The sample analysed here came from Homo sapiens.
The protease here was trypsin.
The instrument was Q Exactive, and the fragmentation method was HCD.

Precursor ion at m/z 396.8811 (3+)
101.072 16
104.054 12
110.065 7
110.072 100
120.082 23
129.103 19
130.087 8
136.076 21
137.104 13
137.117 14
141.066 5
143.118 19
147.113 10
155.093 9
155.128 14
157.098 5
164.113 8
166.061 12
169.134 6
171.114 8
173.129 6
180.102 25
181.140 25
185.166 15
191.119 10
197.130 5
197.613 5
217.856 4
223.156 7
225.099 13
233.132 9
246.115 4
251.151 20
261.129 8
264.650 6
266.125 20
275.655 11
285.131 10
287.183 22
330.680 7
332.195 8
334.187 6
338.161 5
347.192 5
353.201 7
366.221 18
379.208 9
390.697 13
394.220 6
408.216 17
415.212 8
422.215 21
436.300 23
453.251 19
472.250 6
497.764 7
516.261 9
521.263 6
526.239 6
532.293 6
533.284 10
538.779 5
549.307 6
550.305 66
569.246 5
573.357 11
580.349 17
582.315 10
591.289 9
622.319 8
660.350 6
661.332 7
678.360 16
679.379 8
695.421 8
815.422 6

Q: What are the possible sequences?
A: IM(ox)IHQPSGGAR(+6)
Match confidence: 99%

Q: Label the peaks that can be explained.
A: 181.140 -> y1, 366.221 -> y4, 453.251 -> y5, 550.305 -> y6, 275.655 -> y6++, 678.360 -> y7, 815.422 -> y8, 408.216 -> y8++, 261.129 -> b2, 164.113 -> y1-NH3, 532.293 -> y6-H2O, 533.284 -> y6-NH3, 660.350 -> y7-H2O, 661.332 -> y7-NH3, 330.680 -> y7-H2O++, 197.130 -> b2-CH4SO, 233.132 -> a2, 379.208 -> int. IHQ, 101.072 -> Imm-Q, 104.054 -> Imm-M, 110.072 -> Imm-H

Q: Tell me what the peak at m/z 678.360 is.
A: For m/z 678.360, the assignment is y7: the last 7 residues (QPSGGAR), charge 1+.

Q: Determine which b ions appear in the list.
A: b2.

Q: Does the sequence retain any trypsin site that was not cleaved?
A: The peptide contains none.